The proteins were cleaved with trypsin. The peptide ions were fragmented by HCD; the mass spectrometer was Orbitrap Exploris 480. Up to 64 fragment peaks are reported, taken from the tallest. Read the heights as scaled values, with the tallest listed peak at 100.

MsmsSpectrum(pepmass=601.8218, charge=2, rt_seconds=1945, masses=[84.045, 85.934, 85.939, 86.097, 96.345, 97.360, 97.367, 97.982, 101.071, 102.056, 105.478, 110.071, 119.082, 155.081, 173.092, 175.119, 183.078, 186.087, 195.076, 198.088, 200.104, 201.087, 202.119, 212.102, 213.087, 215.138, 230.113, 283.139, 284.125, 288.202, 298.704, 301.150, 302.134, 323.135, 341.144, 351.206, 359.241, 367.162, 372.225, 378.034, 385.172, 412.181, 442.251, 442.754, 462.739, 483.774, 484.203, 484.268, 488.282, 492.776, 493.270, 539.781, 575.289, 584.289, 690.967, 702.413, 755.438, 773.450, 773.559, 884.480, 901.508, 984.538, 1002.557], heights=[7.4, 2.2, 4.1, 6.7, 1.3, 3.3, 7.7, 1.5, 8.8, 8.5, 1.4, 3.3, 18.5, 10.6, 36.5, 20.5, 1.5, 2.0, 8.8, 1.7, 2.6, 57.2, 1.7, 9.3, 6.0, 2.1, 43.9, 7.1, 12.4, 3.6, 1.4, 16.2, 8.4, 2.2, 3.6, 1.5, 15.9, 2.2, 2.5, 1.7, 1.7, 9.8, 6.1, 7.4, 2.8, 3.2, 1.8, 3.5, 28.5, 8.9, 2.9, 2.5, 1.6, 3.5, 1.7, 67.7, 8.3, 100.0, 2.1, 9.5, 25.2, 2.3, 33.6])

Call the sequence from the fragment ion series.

Precursor m/z = 601.8218, charge = 2+, neutral mass = 1201.629 Da.

Starting from water plus a proton (19.018), the y series reads from the C-terminus:
y1 175.119: +156.101 = R
y2 288.202: +113.083 = L/I
y3 359.241: +71.039 = A
y4 488.282: +129.041 = E
y6 702.413: +214.131 = tentatively L/I + T, order unknown
y7 773.450: +71.037 = A
y8 901.508: +128.058 = Q
y9 1002.557: +101.049 = T
The whole peptide (MH+) lies 200.08 above the last y ion, matching tentatively A + E, or C + P, order unknown

b series, read from the N-terminus, starting from a proton (1.007):
b2 201.087: +200.080 = tentatively A + E, or C + P, order unknown
b3 302.134: +101.047 = T

Reading, N- to C-terminus: [gap 200.080]TQA[gap 214.131]EALR (unresolved stretches are given as masses). L stands for leucine or isoleucine, which have the same mass.

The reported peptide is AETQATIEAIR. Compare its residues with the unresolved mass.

200.080 = AE (calculated 200.080)
214.131 = TI (calculated 214.132)
Peptide mass: 1201.630 Da (calculated).

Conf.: 0.99
Fragment ions: {"175.119": "y1", "288.202": "y2", "359.241": "y3", "488.282": "y4", "702.413": "y6", "773.450": "y7", "901.508": "y8", "1002.557": "y9", "201.087": "b2", "302.134": "b3", "755.438": "y7-H2O", "884.480": "y8-NH3", "442.251": "y8-H2O^2", "984.538": "y9-H2O", "492.776": "y9-H2O^2", "493.270": "y9-NH3^2", "183.078": "b2-H2O", "284.125": "b3-H2O", "412.181": "b4-H2O", "484.203": "b5-NH3", "173.092": "a2", "200.104": "int QA", "202.119": "int TQ-CO", "212.102": "int TQ-H2O", "215.138": "int TI", "230.113": "int TQ", "283.139": "int TQA-H2O", "301.150": "int TQA", "84.045": "imm E-H2O", "86.097": "imm L/I", "101.071": "imm Q", "102.056": "imm E"}